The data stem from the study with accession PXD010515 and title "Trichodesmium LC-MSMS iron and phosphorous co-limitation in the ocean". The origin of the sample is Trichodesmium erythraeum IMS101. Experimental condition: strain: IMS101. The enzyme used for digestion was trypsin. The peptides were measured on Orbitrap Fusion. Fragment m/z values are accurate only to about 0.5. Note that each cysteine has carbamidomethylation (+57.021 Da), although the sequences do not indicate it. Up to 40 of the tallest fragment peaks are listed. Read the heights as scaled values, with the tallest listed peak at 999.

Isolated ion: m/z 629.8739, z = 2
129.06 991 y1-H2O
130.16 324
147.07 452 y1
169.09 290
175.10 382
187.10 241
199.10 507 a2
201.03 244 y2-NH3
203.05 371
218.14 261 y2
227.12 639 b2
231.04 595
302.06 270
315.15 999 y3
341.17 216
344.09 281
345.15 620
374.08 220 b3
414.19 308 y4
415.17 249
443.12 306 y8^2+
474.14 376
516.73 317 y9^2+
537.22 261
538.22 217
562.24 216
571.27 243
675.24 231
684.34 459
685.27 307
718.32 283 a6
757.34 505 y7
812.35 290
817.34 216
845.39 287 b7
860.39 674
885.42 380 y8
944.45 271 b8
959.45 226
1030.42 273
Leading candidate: LLFKEDVVPAK, probability 99%
Chemical formula: C60H99N13O16
Precursor mass error: -0.0 ppm
Bond coverage: 7 of 10
Organism: Trichodesmium erythraeum
Residues the ladder does not order: E5-V7